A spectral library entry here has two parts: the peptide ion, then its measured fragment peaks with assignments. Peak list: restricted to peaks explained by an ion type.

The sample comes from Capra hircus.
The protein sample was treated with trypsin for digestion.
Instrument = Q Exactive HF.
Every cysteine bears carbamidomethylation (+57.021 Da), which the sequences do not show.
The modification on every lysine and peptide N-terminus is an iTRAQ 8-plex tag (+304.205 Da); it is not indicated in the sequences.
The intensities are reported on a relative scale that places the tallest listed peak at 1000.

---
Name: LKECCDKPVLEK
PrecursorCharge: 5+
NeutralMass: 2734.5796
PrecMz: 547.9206
x: [451.315, 305.209, 616.346, 425.799, 707.865, 490.321, 580.358, 693.444, 418.294, 133.043, 562.348, 889.565, 102.055, 570.338]
y: [1000, 769, 724, 678, 650, 619, 484, 437, 424, 302, 226, 162, 160, 137]
assignment: ["y1", "intact tag", "b7^3", "b2^2", "b6^2", "b3^2", "y2", "y3", "b1", "imm(C(cam))", "y2-H2O", "y5", "imm(E)", "b4^2"]
Assignment confidence: 99%

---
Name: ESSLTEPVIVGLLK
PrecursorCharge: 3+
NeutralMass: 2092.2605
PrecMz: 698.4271
x: [951.489, 451.314, 197.129, 1147.606, 734.504, 169.133, 564.399, 608.316, 721.401, 804.435, 434.251, 102.055, 933.480, 822.452, 833.575, 270.181, 521.285, 1048.540, 677.482, 305.209, 590.304, 310.213, 703.385, 693.409]
y: [1000, 744, 421, 391, 373, 358, 356, 313, 298, 278, 259, 196, 174, 170, 144, 120, 118, 111, 101, 99, 93, 89, 72, 67]
assignment: ["b6", "y1", "int. PV", "b8", "y4", "int. PV-CO", "y2", "b3", "b4", "b5-H2O", "b1", "imm(E)", "b6-H2O", "b5", "y5", "int. IVG", "b2", "b7", "y3", "intact tag", "b3-H2O", "int. PVI", "b4-H2O", "a4"]
Assignment confidence: 99%

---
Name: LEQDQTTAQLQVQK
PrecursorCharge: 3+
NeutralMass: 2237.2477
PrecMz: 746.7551
x: [418.293, 790.421, 451.314, 547.336, 101.071, 678.444, 918.478, 675.393, 562.347, 579.374, 173.092, 305.209, 242.150, 1001.518, 200.103, 789.477, 1019.532, 244.092, 561.360, 1102.567, 806.505, 1120.565, 1191.601, 1319.673]
y: [1000, 875, 818, 725, 689, 529, 525, 490, 484, 417, 322, 300, 273, 251, 214, 200, 200, 197, 195, 181, 174, 162, 147, 144]
assignment: ["b1", "b4", "y1", "b2", "imm(Q)", "y3", "b5", "b3", "y2-NH3", "y2", "int. TA", "intact tag", "int. QL", "b6-H2O", "int. AQ", "y4-NH3", "b6", "int. QD", "y2-H2O", "b7-H2O", "y4", "b7", "b8", "b9"]
Assignment confidence: 99%

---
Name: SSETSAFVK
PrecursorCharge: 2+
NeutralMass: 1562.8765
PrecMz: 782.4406
x: [867.431, 451.316, 1014.500, 796.396, 392.241, 608.317, 849.423, 550.385, 778.385, 709.363, 1113.569, 479.271, 986.505, 839.439, 580.320, 691.356, 697.453, 590.308]
y: [1000, 885, 823, 559, 532, 518, 450, 360, 357, 299, 278, 249, 249, 237, 202, 201, 185, 145]
assignment: ["b6", "y1", "b7", "b5", "b1", "b3", "b6-H2O", "y2", "b5-H2O", "b4", "b8", "b2", "a7", "a6", "a3", "b4-H2O", "y3", "b3-H2O"]
Assignment confidence: 99%

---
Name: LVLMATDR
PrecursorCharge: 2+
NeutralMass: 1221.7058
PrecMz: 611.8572
x: [175.119, 418.294, 805.423, 706.357, 517.363, 593.271, 630.447, 213.159, 273.119, 158.093, 462.233, 104.053, 374.167, 112.087, 185.166, 390.300, 445.207]
y: [1000, 543, 473, 426, 288, 212, 157, 142, 136, 121, 118, 109, 100, 99, 93, 92, 76]
assignment: ["y1", "b1", "y7", "y6", "b2", "y5", "b3", "int. VL", "y2-NH3", "y1-NH3", "y4", "imm(M)", "y3-NH3", "imm(R-NH3)", "int. VL-CO", "a1", "y4-NH3"]
Assignment confidence: 99%